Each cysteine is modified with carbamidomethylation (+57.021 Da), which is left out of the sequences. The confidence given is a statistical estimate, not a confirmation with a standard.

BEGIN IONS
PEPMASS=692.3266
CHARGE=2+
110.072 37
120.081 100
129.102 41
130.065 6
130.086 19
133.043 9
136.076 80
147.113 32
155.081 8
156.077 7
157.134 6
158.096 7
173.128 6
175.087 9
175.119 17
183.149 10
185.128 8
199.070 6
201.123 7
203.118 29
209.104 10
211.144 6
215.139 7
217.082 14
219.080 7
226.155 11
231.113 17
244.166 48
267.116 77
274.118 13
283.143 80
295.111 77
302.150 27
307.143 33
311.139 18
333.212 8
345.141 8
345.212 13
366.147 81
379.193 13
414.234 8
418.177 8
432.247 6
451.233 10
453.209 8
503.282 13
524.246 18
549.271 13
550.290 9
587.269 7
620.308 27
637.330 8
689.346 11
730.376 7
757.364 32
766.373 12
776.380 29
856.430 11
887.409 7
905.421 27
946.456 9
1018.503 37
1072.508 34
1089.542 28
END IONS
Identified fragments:
147.113	y1
244.166	y2
345.212	y3
432.247	y4
503.282	y5
689.346	y7
776.380	y8
905.421	y9
453.209	y9^2
1018.503	y10
1089.542	y11
295.111	b2
366.147	b3
129.102	y1-H2O
130.086	y1-NH3
226.155	y2-H2O
414.234	y4-H2O
887.409	y9-H2O
1072.508	y11-NH3
231.113	b2-CH4SO
302.150	b3-CH4SO
267.116	a2
157.134	int. AL-CO
185.128	int. AL
199.070	int. ES-H2O
217.082	int. ES
345.141	int. SGEA
120.081	imm. F
Ranked matches:
- M[Oxidation]FALESGEASTPK (prob. 99%)
Explained intensity: 57%
Bonds covered: 10 of 12
Neutral mass: 1382.639 Da
Residues the ladder does not order: M1-F2, G7-E8

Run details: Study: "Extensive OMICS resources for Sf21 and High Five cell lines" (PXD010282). The study's record names Spodoptera frugiperda and Trichoplusia ni. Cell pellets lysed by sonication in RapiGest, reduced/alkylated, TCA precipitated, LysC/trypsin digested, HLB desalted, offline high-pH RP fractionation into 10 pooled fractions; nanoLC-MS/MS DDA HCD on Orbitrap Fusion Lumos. Sample details: strain: Sf21; material: cells; extract: tryptic peptides, high pH reversed-phase prefractionated; method: MaxQuant Andromeda peak list, HCD FTMS. Proteins were cut into peptides with trypsin. Note that fragments of known charge are reported as if singly charged.